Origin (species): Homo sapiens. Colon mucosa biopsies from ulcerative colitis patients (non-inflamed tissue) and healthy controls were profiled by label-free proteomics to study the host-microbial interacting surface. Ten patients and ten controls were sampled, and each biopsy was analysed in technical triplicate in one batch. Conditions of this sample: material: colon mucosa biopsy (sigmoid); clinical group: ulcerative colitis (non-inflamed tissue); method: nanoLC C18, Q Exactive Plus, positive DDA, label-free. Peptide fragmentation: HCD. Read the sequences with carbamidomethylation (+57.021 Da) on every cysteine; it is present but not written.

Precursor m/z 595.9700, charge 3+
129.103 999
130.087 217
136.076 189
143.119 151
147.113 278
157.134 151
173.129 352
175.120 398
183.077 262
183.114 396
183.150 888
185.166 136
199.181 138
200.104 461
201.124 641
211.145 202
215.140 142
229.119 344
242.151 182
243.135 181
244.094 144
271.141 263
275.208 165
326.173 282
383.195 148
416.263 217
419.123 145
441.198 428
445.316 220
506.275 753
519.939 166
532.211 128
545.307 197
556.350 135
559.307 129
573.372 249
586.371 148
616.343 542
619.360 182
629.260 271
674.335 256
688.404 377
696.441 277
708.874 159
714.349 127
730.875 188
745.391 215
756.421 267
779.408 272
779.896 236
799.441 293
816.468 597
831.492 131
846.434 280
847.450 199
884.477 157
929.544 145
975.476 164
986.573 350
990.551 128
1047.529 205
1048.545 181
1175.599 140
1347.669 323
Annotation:
- y1, 147.113
- y2, 275.208
- y4, 445.316
- y5, 573.372
- y6, 688.404
- y7, 816.468
- y8, 929.544
- y9, 986.573
- y10++, 559.307
- y12, 1347.669
- y12++, 674.335
- y13++, 730.875
- y14++, 779.408
- y14+++, 519.939
- b2, 229.119
- b3, 326.173
- y1-H2O, 129.103
- y1-NH3, 130.087
- y5-NH3, 556.350
- y7-NH3, 799.441
- a2, 201.124
- int(DDMG), 419.123
- int(DPID), 441.198
- int(PIDDMG), 629.260
ID: LDPIDDMGIQDQGLKK - 90%
Formula: C76H128N20O27S
Mass error: -5.4 ppm
Share of listed intensity explained: 43%
Backbone bonds with an ion: 12 of 15
Observed mass: 1784.888 Da